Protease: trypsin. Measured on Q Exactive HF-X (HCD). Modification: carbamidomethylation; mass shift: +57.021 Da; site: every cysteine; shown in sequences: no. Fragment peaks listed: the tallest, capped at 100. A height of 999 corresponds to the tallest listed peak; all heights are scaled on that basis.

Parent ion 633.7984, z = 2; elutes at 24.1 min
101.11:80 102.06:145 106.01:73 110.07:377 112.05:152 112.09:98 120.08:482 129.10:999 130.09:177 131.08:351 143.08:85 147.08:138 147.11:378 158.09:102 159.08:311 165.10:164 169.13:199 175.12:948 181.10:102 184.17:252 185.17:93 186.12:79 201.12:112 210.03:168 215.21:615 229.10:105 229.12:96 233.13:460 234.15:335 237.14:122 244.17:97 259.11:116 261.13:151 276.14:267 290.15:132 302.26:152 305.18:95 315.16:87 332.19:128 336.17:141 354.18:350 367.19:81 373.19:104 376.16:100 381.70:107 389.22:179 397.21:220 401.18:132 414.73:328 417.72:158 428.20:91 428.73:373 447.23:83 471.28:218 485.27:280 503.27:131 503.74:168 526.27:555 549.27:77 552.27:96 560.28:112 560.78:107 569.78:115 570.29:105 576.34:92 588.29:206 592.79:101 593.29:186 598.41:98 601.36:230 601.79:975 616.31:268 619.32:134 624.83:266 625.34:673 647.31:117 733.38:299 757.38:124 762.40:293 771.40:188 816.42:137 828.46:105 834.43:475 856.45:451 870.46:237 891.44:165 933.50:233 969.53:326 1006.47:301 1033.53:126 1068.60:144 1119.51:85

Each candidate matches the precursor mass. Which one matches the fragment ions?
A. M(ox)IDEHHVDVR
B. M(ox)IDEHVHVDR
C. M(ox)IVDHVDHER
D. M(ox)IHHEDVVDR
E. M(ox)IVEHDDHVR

Answer B: M(ox)IDEHVHVDR. Looking at matched b and y ions, we get 11 for A, 13 for B, 5 for C, 7 for D and 6 for E.

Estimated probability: 99%
Peak labels:
m/z 102.06: immonium E
m/z 110.07: immonium H
m/z 112.09: immonium R-NH3
m/z 158.09: y1-NH3
m/z 175.12: y1
m/z 233.13: a2
m/z 261.13: b2
m/z 290.15: y2
m/z 373.19: y6-NH3++
m/z 376.16: b3
m/z 381.70: y6++
m/z 389.22: y3
m/z 503.74: y8++
m/z 526.27: y4
m/z 560.28: y9++
m/z 625.34: y5
m/z 762.40: y6
m/z 891.44: y7
m/z 1006.47: y8
Probable second peptide in the scan: REDIKEVYSK, charge 2, m/z 633.84; its peaks: y1 147.11, y2 234.15, y3 397.21, b3 401.18, b6 771.40, b8 1033.53